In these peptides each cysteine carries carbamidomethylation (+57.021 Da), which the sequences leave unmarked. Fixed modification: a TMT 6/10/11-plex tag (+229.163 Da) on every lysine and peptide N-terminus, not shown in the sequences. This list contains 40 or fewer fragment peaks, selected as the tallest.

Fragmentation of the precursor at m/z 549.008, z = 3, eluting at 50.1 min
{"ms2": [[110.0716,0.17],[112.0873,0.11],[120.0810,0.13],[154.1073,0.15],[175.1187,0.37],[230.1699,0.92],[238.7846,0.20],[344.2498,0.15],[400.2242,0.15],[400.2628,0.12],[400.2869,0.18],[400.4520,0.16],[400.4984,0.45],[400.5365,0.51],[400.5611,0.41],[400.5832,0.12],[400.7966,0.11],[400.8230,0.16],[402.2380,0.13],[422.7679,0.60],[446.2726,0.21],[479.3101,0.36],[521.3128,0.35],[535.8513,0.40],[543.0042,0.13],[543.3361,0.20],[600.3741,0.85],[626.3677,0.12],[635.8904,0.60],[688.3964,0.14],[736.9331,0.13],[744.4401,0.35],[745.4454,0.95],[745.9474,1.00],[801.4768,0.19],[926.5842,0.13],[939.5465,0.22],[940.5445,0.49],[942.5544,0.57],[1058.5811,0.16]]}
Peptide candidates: {"KQELLEALSR": "99%"}
Mods: only the fixed ones
Molecular formula: C67[13C]8H131N17[15N]2O21
Explained intensity: 41%
Measured neutral mass: 1644.002 Da
Annotated peaks: 175.12 [y1]; 446.27 [y4]; 688.40 [y6]; 801.48 [y7]; 1058.58 [y9]; 422.77 [b3 2+]; 479.31 [b4 2+]; 535.85 [b5 2+]; 600.37 [b6 2+]; 635.89 [b7 2+]; 543.00 [p-H2O 3+]; 112.09 [immonium R-NH3]; 230.17 [intact tag]; 543.34 [p-H2O 3+ M+1]

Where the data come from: Sample origin: Rattus norvegicus. Protein cleavage by trypsin. Data were collected with HCD fragmentation on Q Exactive.